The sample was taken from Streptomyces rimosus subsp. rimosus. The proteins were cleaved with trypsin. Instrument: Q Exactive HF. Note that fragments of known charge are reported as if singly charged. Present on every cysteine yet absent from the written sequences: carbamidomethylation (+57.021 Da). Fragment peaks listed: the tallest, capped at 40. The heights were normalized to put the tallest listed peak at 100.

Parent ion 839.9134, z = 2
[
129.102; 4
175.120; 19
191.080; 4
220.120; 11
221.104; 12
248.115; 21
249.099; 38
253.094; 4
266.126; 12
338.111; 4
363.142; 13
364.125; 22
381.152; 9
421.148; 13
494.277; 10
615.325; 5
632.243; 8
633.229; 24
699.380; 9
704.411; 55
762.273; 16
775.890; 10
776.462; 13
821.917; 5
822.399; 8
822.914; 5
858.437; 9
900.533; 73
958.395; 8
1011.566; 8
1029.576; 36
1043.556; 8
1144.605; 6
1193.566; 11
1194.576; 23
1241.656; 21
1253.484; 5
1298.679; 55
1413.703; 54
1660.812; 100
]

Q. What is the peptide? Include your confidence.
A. {"QHDGPDEPVPIGYVR": 0.99}

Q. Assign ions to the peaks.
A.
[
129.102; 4 ?
175.120; 19 y(1)
191.080; 4 ?
220.120; 11 ?
221.104; 12 ?
248.115; 21 b(2)-18
249.099; 38 b(2)-17
253.094; 4 internal HD
266.126; 12 b(2)
338.111; 4 ?
363.142; 13 b(3)-18
364.125; 22 b(3)-17
381.152; 9 b(3)
421.148; 13 b(4)-17
494.277; 10 y(4)
615.325; 5 ?
632.243; 8 b(6)-18
633.229; 24 b(6)-17
699.380; 9 ?
704.411; 55 y(6)
762.273; 16 b(7)-17
775.890; 10 y(14)^2
776.462; 13 ?
821.917; 5 ?
822.399; 8 ?
822.914; 5 ?
858.437; 9 ?
900.533; 73 y(8)
958.395; 8 b(9)-17
1011.566; 8 y(9)-18
1029.576; 36 y(9)
1043.556; 8 ?
1144.605; 6 y(10)
1193.566; 11 ?
1194.576; 23 ?
1241.656; 21 y(11)
1253.484; 5 ?
1298.679; 55 y(12)
1413.703; 54 y(13)
1660.812; 100 ?
]

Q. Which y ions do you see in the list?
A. y1, y4, y6, y8, y9, y10, y11, y12, y13 and y14.

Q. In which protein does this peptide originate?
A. beta-N-acetylhexosaminidase (exo I2, A0ABY3Z5X8), residues 427 to 441.

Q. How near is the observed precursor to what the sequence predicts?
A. Calculated m/z 839.9128 implies an error of +0.7 ppm.